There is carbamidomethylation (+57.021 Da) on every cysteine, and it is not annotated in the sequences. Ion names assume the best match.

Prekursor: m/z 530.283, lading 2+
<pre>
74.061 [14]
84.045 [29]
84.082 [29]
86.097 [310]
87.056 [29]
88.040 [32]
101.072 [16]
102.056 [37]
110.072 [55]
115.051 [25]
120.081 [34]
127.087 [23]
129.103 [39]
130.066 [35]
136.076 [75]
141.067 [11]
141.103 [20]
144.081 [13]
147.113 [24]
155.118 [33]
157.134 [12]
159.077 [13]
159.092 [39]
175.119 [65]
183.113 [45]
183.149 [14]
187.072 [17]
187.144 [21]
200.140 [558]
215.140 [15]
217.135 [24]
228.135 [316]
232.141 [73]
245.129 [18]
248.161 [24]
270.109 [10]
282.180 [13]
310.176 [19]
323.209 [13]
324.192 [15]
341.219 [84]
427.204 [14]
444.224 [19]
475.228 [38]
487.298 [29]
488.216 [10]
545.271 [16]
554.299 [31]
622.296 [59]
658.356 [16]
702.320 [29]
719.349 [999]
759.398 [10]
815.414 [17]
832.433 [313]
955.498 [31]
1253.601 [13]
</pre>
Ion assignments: y1 +R (175.119), y2 +G (232.141), y4 +NE (475.228), y5 +F (622.296), y6 +P (719.349), y7 +L (832.433), b2 +NI (228.135), b3 +L (341.219), y6-17 (702.320), y7-17 (815.414), b3-18 (323.209), b3-17 (324.192), a1 (87.056), a2 (200.140), internal-EG-28 (159.077), internal-EG (187.072), internal-PF-28 (217.135), internal-PF (245.129), internal-PFNE (488.216), immonium E-18 (84.045), immonium L/I (86.097), immonium E (102.056), immonium F (120.081)
Assignment: NILPFNEGR
Estimated confidence: 0.99
Modified residues: none | Calculated monoisotopic mass: 1058.5509 Da | Taxon: Enterobacter cloacae | Order not shown by the fragments: N1-I2, N6-E7

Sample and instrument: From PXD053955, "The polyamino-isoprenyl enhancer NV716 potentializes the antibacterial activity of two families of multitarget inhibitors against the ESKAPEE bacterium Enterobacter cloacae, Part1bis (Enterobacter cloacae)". Sampled organism(s): Enterobacter cloacae. Sample conditions: strain: ATCC 23355; material: cell lysate; extract: streptavidin enrichment of click-labelled proteins. Enzymatic digestion was performed using trypsin. The mass spectrometer was Q Exactive Plus. The software merged each recognised isotope cluster into one peak at charge 1.